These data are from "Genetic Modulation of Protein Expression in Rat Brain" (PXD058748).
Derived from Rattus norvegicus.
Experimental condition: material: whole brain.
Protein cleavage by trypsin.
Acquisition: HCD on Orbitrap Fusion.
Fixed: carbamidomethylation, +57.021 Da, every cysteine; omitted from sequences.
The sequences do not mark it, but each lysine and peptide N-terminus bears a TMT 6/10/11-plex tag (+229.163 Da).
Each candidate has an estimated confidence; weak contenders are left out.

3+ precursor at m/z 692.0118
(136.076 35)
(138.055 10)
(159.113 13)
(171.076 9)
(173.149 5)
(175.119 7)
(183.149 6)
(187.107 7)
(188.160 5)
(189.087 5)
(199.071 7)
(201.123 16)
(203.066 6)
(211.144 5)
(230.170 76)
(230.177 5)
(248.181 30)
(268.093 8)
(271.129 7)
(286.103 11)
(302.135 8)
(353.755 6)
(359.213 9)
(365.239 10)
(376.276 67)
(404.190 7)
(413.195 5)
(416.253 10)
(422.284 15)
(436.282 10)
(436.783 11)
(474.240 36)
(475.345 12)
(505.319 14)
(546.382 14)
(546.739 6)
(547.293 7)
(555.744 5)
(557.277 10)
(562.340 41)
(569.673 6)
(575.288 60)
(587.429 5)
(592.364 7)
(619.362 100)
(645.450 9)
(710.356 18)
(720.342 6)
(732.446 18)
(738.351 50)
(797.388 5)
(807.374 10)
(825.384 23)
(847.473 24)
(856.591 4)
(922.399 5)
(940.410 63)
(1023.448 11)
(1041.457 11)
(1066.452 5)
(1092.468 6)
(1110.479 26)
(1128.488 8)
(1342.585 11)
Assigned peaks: 136.076 -> immonium Y, 159.113 -> internal SV-28, 171.076 -> internal TS-18, 187.107 -> internal SV, 189.087 -> internal TS, 203.066 -> internal SD, 230.170 -> cleaved tag, 302.135 -> internal SVD, 359.213 -> b1, 376.276 -> y1, 474.240 -> b2, 505.319 -> y2, 547.293 -> a3, 557.277 -> b3-18, 562.340 -> y3, 575.288 -> b3, 619.362 -> y4, 710.356 -> a4, 720.342 -> b4-18, 732.446 -> y5, 738.351 -> b4, 797.388 -> a5, 807.374 -> b5-18, 825.384 -> b5, 847.473 -> y6, 922.399 -> b6-18, 940.410 -> b6, 1023.448 -> b7-18, 1041.457 -> b7, 1110.479 -> b8-18, 1128.488 -> b8, 1342.585 -> b10
Match: EDTYSDTSVDLGGEK
Assignment confidence: very high
Not ruled out: none close
Modifications: only the fixed ones | Monoisotopic mass: 2073.0156 Da | Matched intensity: 74% | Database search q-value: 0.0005 | Measured neutral mass: 2073.014 Da